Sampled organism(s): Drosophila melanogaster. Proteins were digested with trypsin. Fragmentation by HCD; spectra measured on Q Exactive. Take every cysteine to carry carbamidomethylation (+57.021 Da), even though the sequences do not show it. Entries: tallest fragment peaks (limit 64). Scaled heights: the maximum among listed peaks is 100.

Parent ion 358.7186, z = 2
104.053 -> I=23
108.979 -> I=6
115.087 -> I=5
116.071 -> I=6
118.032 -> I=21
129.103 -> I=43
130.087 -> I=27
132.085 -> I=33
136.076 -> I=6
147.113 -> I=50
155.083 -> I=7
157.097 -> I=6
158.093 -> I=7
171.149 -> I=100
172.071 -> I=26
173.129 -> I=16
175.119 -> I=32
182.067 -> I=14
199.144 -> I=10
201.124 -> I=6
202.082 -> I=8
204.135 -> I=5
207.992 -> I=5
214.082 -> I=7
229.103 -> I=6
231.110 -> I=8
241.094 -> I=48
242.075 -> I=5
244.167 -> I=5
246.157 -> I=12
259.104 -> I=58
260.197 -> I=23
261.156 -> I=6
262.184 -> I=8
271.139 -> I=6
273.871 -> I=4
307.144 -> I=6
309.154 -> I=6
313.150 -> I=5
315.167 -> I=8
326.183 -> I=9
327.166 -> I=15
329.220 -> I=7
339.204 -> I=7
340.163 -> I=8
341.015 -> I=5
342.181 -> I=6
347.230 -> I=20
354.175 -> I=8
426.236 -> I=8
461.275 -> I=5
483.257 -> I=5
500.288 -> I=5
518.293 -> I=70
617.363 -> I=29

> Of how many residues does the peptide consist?
7 residues long.

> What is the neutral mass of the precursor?
By the relation M = (m/z − 1.00728) × 2, M is 715.423 Da.

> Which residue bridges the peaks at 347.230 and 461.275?
gap=114.045; residue=asparagine (N); residue mass=114.043

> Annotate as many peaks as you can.
a2 at 171.149, y5 at 518.293, internal GNS at 259.104, y1 at 147.113, internal GNS-H2O at 241.094, y1-H2O at 129.103, y6 at 617.363, y1-NH3 at 130.087, y2 at 260.197, y3 at 347.230, b2 at 199.144, internal NSL at 315.167, y3-H2O at 329.220, internal VGN at 271.139, y4 at 461.275, y5-H2O at 500.288

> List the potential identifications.
VVGNSLK
Confidence: firm, 99%